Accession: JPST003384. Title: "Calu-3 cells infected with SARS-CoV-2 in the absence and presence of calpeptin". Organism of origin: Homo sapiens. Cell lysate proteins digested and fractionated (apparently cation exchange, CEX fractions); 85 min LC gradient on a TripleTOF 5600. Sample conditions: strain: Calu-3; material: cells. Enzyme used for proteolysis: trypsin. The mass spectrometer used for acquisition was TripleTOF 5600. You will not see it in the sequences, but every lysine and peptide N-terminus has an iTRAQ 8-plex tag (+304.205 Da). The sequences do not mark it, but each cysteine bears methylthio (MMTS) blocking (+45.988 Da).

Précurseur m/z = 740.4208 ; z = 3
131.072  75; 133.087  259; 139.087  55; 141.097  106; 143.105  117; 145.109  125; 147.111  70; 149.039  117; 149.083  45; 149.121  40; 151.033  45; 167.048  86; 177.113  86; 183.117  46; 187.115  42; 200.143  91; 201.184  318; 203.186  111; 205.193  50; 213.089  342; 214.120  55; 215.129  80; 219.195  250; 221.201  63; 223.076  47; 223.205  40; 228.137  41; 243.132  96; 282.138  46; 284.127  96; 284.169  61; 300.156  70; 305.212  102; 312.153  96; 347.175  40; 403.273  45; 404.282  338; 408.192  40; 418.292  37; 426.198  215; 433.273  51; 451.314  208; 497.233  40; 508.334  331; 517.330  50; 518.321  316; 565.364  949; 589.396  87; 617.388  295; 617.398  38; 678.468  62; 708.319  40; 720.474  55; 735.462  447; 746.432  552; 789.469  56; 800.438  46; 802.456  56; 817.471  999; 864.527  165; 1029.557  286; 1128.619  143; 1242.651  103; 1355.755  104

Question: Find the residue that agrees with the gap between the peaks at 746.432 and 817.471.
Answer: Taking the difference yields 71.039, in agreement with alanine (A), residue mass 71.037.

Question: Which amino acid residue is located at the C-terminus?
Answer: Lysine, symbol K.

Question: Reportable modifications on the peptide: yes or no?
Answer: None to report.

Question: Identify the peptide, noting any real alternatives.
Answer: VNVEAPDVNLEGLGGK
Confidence: 99%

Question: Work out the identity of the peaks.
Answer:
243.132,internal LE
300.156,internal VEA
305.212,cleaved tag
312.153,internal PDV
404.282,b1
426.198,internal PDVN
451.314,y1
508.334,y2
518.321,b2
565.364,y3
589.396,a3
617.388,b3
735.462,y5
746.432,b4
789.469,a5
800.438,b5-NH3
817.471,b5
1029.557,b7
1128.619,b8
1242.651,b9
1355.755,b10